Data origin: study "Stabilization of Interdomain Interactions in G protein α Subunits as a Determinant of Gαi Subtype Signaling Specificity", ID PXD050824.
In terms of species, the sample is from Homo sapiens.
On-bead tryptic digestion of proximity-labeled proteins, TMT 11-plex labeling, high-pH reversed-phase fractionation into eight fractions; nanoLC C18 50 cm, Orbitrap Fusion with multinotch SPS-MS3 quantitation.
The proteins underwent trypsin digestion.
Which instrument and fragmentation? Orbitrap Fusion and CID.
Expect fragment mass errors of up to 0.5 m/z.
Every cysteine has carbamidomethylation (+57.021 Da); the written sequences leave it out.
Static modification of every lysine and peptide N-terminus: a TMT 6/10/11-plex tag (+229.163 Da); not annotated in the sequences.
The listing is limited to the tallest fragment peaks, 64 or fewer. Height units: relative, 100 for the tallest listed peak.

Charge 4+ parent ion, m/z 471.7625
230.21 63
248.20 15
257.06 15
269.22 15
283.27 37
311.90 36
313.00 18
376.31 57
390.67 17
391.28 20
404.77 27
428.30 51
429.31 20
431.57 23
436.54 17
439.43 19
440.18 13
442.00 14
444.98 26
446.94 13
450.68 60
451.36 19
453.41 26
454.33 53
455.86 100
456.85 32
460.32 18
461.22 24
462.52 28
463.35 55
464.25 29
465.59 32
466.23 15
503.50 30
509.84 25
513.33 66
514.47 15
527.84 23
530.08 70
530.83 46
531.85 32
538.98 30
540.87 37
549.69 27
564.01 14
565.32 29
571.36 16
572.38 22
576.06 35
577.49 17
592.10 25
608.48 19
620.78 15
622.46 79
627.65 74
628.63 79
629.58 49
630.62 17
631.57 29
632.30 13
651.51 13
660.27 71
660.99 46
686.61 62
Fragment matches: 283.27 [b3++], 311.90 [b4++], 376.31 [y1], 404.77 [b5++], 428.30 [b2], 429.31 [b2 isotope], 513.33 [y2], 514.47 [y2 isotope], 538.98 [y7++], 540.87 [b8++], 565.32 [b3], 622.46 [b4 or b9++], 660.27 [y9++], 686.61 [b10++]
Proposed sequence: VVHGWQSGYQHK
Assignment confidence: secure, 99%
Formula: C81[13C]8H132N22[15N]2O21
Explained intensity: 29%
Backbone bonds with an ion: 7 of 11
Species: Homo sapiens
Measured neutral mass: 1883.021 Da
Order not fixed by the main ion series: V1-V2, Q6-G8, Y9-Q10